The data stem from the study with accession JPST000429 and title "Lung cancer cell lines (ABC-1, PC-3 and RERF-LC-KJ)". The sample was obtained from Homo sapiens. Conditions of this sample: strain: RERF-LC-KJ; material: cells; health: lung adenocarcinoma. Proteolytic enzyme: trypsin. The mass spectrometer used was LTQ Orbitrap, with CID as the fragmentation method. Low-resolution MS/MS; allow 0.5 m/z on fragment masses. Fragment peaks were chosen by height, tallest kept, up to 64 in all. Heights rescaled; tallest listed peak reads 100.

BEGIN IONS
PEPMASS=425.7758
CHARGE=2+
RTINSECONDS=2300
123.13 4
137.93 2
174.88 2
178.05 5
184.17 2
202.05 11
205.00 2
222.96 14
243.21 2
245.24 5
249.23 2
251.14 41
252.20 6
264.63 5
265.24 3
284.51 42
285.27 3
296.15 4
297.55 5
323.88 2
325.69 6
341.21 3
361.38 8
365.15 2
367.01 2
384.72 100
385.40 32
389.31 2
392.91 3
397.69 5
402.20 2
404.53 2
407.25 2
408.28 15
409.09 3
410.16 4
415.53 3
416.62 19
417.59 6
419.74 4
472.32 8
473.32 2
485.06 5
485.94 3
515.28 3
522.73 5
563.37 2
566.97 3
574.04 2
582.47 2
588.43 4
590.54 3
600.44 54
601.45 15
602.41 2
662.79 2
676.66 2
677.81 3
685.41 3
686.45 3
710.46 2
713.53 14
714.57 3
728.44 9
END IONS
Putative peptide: unknown
Measured neutral mass: 849.537 Da